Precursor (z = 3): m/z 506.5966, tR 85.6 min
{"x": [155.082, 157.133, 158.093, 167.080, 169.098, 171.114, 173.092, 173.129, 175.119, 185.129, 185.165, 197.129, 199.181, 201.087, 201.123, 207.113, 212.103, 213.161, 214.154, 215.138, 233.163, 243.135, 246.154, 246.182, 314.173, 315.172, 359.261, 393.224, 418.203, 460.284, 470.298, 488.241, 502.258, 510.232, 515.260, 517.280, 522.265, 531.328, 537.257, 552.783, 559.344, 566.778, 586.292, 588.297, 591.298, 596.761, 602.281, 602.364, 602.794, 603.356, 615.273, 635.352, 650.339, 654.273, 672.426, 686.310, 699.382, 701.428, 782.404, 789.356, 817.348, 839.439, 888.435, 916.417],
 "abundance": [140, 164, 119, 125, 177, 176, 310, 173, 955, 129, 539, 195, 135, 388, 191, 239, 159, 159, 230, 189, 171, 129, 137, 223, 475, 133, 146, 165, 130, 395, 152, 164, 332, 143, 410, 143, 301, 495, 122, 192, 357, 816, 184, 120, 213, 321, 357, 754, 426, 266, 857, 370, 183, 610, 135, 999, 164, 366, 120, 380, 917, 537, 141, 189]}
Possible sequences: {"RDEVDAMVAATLAR": "near certain"}
Formula: C62H108N20O22S
Matched intensity: 34%
Backbone bonds with an ion: 8 of 13
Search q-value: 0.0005
Measured neutral mass: 1516.768 Da
Peaks accounted for:
175.119  y1 +R
246.154  y2 +A
460.284  y4 +TL
531.328  y5 +A
602.364  y6 +A
701.428  y7 +V
615.273  b5
686.310  b6 +A
817.348  b7 +M
916.417  b8 +V
158.093  y1-NH3
789.356  a7

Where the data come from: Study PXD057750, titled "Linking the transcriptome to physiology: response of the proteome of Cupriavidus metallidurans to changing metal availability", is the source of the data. The sample was taken from Cupriavidus metallidurans CH34. Conditions of this sample: medium: Tris-buffered mineral salt medium with sodium gluconate. Peptides were generated by digestion with trypsin. The instrument was Orbitrap Exploris 480, and the fragmentation method was HCD.